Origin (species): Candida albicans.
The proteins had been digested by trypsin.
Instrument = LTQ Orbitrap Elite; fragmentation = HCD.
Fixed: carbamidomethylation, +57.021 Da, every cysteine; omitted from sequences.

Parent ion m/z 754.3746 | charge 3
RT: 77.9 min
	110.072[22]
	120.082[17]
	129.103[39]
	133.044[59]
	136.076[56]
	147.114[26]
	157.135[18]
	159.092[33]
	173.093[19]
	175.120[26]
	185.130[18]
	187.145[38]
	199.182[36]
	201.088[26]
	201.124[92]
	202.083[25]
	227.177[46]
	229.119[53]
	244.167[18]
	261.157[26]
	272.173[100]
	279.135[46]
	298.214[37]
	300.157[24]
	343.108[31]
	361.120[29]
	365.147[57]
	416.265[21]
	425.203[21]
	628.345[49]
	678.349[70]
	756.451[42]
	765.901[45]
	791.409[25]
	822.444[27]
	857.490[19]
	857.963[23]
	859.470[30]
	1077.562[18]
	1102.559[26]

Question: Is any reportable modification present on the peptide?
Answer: No, none.

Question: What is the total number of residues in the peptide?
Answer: Residues: 21.

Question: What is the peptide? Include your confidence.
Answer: EACWAISNASSGGLTKPDQIR (confidence 99%)

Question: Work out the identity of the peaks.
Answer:
175.120,y1 +R
416.265,y3 +QI
628.345,y5 +PD
857.490,y7 +TK
765.901,y15^2+
822.444,y16^2+ +I
857.963,y17^2+ +A
201.088,b2 +EA
361.120,b3 +C
343.108,b3-H2O
173.093,a2
202.083,int. SGG
133.044,imm. C(cam)
159.092,imm. W

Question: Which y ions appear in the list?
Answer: y1, y3, y5, y7, y15, y16 and y17.

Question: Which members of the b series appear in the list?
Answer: b2 and b3.

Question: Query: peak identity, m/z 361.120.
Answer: m/z 361.120 corresponds to b3, i.e. the first 3 residues (EAC), charge 1+.